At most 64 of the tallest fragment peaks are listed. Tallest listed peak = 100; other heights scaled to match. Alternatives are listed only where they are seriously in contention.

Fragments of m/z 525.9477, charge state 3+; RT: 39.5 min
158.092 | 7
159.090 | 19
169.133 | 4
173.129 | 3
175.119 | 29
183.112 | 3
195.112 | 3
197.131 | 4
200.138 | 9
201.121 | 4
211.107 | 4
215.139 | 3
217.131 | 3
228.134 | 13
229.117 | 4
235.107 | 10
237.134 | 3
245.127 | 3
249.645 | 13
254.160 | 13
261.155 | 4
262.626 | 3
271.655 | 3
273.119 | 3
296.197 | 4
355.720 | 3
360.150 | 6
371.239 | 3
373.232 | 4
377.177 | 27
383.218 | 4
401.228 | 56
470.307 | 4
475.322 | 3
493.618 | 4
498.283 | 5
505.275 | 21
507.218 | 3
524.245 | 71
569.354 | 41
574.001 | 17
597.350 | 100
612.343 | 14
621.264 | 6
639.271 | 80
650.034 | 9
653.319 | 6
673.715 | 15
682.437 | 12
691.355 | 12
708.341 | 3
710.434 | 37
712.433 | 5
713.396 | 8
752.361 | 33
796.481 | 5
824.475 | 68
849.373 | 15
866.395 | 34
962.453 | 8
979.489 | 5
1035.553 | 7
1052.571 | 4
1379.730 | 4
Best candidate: RPFPVLNLDFSDR (0.99)
Modifications: none
Calculated monoisotopic mass: 1574.8205 Da
Observed mass: 1574.821 Da
Ions assigned: 175.119: y1+, 377.177: y3+, 524.245: y4+, 262.626: y4++, 639.271: y5+, 752.361: y6+, 866.395: y7+, 979.489: y8+, 254.160: b2+, 401.228: b3+, 201.121: b3++, 498.283: b4+, 249.645: b4++, 597.350: b5+, 710.434: b6+, 355.720: b6++, 824.475: b7+, 158.092: y1-NH3+, 273.119: y2-NH3+, 360.150: y3-NH3+, 507.218: y4-NH3+, 621.264: y5-H2O+, 849.373: y7-NH3+, 962.453: y8-NH3+, 653.319: y11-NH3++, 237.134: b2-NH3+, 383.218: b3-H2O+, 1035.553: b9-NH3+, 373.232: a3+, 569.354: a5+, 682.437: a6+, 796.481: a7+, 200.138: internal LN-CO, 217.131: internal PF-CO, 228.134: internal LN, 229.117: internal LD, 235.107: internal FS, 245.127: internal PF

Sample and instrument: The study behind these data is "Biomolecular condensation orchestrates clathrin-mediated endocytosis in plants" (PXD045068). Sample species: Arabidopsis thaliana. Sample details: strain: PSB-D; material: cell suspension culture. Proteolysis: trypsin. Instrument = Q Exactive.